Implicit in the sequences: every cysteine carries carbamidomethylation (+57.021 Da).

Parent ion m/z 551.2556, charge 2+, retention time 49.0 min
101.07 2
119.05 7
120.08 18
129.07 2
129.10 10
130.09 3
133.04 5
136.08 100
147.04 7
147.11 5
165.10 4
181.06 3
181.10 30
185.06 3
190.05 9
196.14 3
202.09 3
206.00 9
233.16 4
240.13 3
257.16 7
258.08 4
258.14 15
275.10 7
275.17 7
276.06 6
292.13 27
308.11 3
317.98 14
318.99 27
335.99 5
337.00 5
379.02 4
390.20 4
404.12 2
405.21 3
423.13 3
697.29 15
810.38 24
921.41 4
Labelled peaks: 101.07 is imm(Q), 120.08 is imm(F), 129.10 is y1-H2O, 130.09 is y1-NH3, 133.04 is imm(C(cam)), 136.08 is imm(Y), 147.11 is y1, 257.16 is y2-H2O, 258.14 is y2-NH3, 275.10 is b2-NH3, 275.17 is y2, 276.06 is int. CD, 292.13 is b2, 308.11 is int. FC, 390.20 is y3, 404.12 is int. CDQ, 405.21 is b3, 423.13 is int. FCD, 697.29 is y5, 810.38 is y6, 921.41 is y7-NH3
Likeliest peptide: YQIFCDQK
Estimated probability: 99%
Monoisotopic mass: 1100.4961 Da | Precursor mass error: +0.5 ppm

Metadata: Origin (species): Brugia malayi. Sample details: material: whole worms; time: adult female; treatment: PNGase F deglycosylation in 18O water; extract: total tryptic peptides (no enrichment). Enzyme used for proteolysis: trypsin. Acquisition: HCD on Q Exactive.